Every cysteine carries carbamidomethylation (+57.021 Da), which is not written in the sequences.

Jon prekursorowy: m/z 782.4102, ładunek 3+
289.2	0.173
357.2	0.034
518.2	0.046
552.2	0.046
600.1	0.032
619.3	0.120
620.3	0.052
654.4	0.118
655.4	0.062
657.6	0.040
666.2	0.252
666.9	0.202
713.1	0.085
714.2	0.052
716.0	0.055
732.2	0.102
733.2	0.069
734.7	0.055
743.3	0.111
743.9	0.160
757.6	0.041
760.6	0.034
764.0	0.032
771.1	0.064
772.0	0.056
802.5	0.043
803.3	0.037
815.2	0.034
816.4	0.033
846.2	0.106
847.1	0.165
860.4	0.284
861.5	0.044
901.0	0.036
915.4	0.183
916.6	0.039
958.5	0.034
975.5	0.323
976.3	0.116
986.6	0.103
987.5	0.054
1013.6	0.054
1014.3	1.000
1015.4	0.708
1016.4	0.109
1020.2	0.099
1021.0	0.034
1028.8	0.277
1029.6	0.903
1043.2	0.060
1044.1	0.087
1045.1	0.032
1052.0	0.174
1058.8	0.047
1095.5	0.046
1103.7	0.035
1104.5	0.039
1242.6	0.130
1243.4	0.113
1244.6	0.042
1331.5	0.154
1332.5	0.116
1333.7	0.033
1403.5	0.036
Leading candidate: VLVRADFNVPMKDGAITNDNR
Confidence: 0.99
Calculated mass: 2344.1958 Da; Error: +5.5 ppm; Bond coverage: 10 of 20; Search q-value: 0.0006; Taxon: Trichococcus patagoniensis; Order not shown by the fragments: V1-D6, F7-N8, P10-M11, G14-A15, N18-D19, N20-R21
Identified fragments:
289.2	0.173 y2
357.2	0.034 unassigned
518.2	0.046 y4
552.2	0.046 y10++
600.1	0.032 unassigned
619.3	0.120 y5
620.3	0.052 y5 isotope
654.4	0.118 b6
655.4	0.062 b6 isotope
657.6	0.040 unassigned
666.2	0.252 y12++
666.9	0.202 unassigned
713.1	0.085 unassigned
714.2	0.052 unassigned
716.0	0.055 y13++
732.2	0.102 y6
733.2	0.069 unassigned
734.7	0.055 unassigned
743.3	0.111 b13++
743.9	0.160 unassigned
757.6	0.041 unassigned
760.6	0.034 unassigned
764.0	0.032 unassigned
771.1	0.064 unassigned
772.0	0.056 unassigned
802.5	0.043 unassigned
803.3	0.037 unassigned
815.2	0.034 unassigned
816.4	0.033 unassigned
846.2	0.106 y15++
847.1	0.165 unassigned
860.4	0.284 y8
861.5	0.044 y8 isotope
901.0	0.036 unassigned
915.4	0.183 b8
916.6	0.039 b8 isotope
958.5	0.034 unassigned
975.5	0.323 y9
976.3	0.116 y9 isotope
986.6	0.103 a9
987.5	0.054 unassigned
1013.6	0.054 unassigned
1014.3	1.000 b9
1015.4	0.708 b9 isotope
1016.4	0.109 unassigned
1020.2	0.099 b19-H2O++
1021.0	0.034 unassigned
1028.8	0.277 b19++
1029.6	0.903 unassigned
1043.2	0.060 unassigned
1044.1	0.087 unassigned
1045.1	0.032 unassigned
1052.0	0.174 unassigned
1058.8	0.047 unassigned
1095.5	0.046 unassigned
1103.7	0.035 unassigned
1104.5	0.039 unassigned
1242.6	0.130 b11
1243.4	0.113 b11 isotope
1244.6	0.042 unassigned
1331.5	0.154 y12
1332.5	0.116 y12 isotope
1333.7	0.033 unassigned
1403.5	0.036 unassigned

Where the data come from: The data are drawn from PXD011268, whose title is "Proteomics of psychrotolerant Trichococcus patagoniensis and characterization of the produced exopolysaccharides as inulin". Organism: Trichococcus patagoniensis. Sample conditions: strain: DSM 18806T; material: cells; treatment: growth at 0 °C; extract: French press lysate, in-gel tryptic digest; fraction: gel slice c. Protease used: trypsin. For these measurements the instrument was LTQ Orbitrap and fragmentation was done by CID. Expect fragment mass errors of up to 0.5 m/z.